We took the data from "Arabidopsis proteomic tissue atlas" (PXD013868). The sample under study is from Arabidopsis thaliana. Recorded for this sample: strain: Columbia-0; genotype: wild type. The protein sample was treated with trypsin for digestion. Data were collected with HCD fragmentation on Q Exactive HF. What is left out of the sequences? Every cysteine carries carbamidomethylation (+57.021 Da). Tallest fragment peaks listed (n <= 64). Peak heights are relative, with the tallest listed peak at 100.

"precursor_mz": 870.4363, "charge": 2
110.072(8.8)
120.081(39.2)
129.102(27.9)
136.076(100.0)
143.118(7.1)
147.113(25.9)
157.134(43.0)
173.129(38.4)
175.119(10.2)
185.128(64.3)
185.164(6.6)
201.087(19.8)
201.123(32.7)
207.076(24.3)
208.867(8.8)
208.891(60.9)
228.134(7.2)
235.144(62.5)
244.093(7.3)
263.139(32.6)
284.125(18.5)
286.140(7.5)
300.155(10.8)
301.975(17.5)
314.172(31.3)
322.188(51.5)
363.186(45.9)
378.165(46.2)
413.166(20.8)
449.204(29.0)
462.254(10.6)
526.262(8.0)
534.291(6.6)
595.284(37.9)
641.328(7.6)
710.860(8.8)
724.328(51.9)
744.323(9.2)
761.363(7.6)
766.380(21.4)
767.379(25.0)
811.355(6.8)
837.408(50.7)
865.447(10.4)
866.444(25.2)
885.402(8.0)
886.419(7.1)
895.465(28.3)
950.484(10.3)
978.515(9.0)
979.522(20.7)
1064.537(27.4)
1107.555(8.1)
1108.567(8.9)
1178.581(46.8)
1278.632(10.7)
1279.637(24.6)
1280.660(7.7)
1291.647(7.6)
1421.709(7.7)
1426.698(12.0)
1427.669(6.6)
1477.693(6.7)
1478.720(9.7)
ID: YVDALNNLIEGTDFR (very high, 99%)
Mods: none; Matched intensity: 49%; Backbone bonds with an ion: 10 of 14; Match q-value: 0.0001; Precursor neutral mass: 1738.858 Da
Identified fragments: 175.119 y1, 322.188 y2, 595.284 y5, 724.328 y6, 837.408 y7, 1064.537 y9, 1178.581 y10, 263.139 b2, 378.165 b3, 449.204 b4, 235.144 a2, 157.134 internal AL-CO, 185.128 internal AL, 228.134 internal LN, 286.140 internal VDA, 300.155 internal DAL, 120.081 imm. F, 136.076 imm. Y